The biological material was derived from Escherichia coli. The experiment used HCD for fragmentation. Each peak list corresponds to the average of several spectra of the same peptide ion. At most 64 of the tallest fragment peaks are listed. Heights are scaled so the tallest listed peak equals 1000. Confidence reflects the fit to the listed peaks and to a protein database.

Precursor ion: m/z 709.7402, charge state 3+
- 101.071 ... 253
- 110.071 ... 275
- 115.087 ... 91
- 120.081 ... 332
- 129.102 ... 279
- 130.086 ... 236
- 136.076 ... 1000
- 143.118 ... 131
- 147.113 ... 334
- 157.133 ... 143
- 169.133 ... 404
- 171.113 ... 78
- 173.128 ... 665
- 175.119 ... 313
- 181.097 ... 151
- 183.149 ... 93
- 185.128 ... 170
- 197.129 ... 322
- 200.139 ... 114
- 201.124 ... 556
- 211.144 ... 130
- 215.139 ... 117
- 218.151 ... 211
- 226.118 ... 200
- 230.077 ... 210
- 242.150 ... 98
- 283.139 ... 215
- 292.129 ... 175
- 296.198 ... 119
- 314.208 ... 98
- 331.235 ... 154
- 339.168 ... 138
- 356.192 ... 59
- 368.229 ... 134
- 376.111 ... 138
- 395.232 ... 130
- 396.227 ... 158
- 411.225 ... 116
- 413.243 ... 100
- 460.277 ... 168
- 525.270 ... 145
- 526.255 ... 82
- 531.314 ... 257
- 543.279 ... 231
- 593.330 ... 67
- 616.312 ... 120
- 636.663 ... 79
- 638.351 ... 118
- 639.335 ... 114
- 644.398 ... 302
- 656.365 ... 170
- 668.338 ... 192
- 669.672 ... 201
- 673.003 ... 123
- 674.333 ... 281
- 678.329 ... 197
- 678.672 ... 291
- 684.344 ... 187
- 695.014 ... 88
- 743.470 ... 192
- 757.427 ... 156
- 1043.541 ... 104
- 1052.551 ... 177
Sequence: SLLNDILPVYQQVLAELAK (prob. 99%)
Mods: none | Chemical formula: C98H163N23O29 | Monoisotopic mass: 2126.1987 Da | Intensity explained: 62% | Cleavages seen: 11 of 18 | Taxon: Escherichia coli | Order not shown by the fragments: S1-L2, N4-D5, L7-Q12
Fragment ions:
m/z 101.07: imm(Q)
m/z 129.10: y1-H2O
m/z 130.09: y1-NH3
m/z 136.08: imm(Y)
m/z 147.11: y1
m/z 157.13: internal LA-CO
m/z 169.13: internal PV-CO
m/z 173.13: a2
m/z 183.15: internal LP-CO
m/z 185.13: internal LA
m/z 197.13: internal PV
m/z 200.14: y2-H2O
m/z 201.12: b2
m/z 211.14: internal LP
m/z 218.15: y2
m/z 230.08: internal ND
m/z 292.13: internal YQ
m/z 296.20: b3-H2O
m/z 314.21: b3
m/z 331.24: y3
m/z 356.19: internal QQV
m/z 411.23: b4-NH3
m/z 413.24: internal VLAE
m/z 460.28: y4
m/z 525.27: b5-H2O
m/z 526.26: b5-NH3
m/z 531.31: y5
m/z 543.28: b5
m/z 616.31: internal PVYQQ
m/z 638.35: b6-H2O
m/z 639.34: b6-NH3
m/z 644.40: y6
m/z 656.37: b6
m/z 743.47: y7